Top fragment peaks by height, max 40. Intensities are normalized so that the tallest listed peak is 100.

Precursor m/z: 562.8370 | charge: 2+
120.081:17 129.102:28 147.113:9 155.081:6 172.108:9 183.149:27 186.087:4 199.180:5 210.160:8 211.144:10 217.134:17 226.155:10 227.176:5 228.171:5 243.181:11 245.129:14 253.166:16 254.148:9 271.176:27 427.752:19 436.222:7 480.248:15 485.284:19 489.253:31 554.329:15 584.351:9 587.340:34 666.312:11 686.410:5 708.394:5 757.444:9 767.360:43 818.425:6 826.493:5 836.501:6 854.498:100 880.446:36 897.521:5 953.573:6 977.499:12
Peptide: [Carbamyl]-KVPAVPETLK
Conf.: 0.70
Next best: K[Carbamyl]VPAVPETLK - 0.20
Positional isomers that this scan does not fully resolve.
Source protein: Large ribosomal subunit protein uL30 (Rpl7, P14148); Species: Mus musculus; Measured neutral mass: 1123.659 Da
Fragment ions, taking the likeliest candidate:
m/z 129.102: y1-H2O
m/z 147.113: y1
m/z 172.108: b1
m/z 243.181: a2
m/z 253.166: b2-H2O
m/z 254.148: b2-NH3
m/z 271.176: b2
m/z 427.752: y8++
m/z 554.329: prec-NH3++
m/z 587.340: y5
m/z 686.410: y6
m/z 757.444: y7
m/z 854.498: y8
m/z 953.573: y9

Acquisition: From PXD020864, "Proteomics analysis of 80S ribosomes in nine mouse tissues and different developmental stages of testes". Source species: Mus musculus. Recorded for this sample: material: liver; time: adult; extract: 80S ribosome (monosome) proteins. Proteins were digested with trypsin. Data were collected with HCD fragmentation on Orbitrap Fusion Lumos.